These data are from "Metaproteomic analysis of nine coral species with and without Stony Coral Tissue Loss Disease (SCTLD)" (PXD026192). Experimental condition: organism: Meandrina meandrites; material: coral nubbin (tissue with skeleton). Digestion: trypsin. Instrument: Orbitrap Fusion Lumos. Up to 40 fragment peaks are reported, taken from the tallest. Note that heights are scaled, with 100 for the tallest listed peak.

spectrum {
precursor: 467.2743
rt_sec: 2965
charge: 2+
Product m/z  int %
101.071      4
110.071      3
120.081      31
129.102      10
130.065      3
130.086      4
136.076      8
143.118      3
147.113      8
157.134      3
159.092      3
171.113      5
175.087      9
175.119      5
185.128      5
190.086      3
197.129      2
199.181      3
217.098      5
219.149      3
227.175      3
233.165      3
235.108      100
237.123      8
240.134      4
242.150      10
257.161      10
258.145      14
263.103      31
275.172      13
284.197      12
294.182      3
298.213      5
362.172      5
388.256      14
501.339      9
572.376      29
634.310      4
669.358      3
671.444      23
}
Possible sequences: {"DFVALLQK": "very strong"}
PTMs: none | Calculated mass: 932.5331 Da | Bonds covered: 6 of 7 | Residues whose order the peaks leave open: D1-F2
Annotated peaks: [(101.071, "Imm-Q"), (120.081, "Imm-F"), (129.102, "y1-H2O"), (130.086, "y1-NH3"), (143.118, "VA-CO internal"), (147.113, "y1"), (157.134, "AL-CO internal"), (171.113, "VA internal"), (185.128, "AL internal"), (199.181, "LL-CO internal"), (227.175, "LL internal"), (235.108, "a2"), (242.150, "LQ internal"), (257.161, "y2-H2O"), (258.145, "y2-NH3"), (263.103, "b2"), (275.172, "y2"), (284.197, "VAL internal"), (298.213, "ALL internal"), (362.172, "b3"), (388.256, "y3"), (501.339, "y4"), (572.376, "y5"), (671.444, "y6")]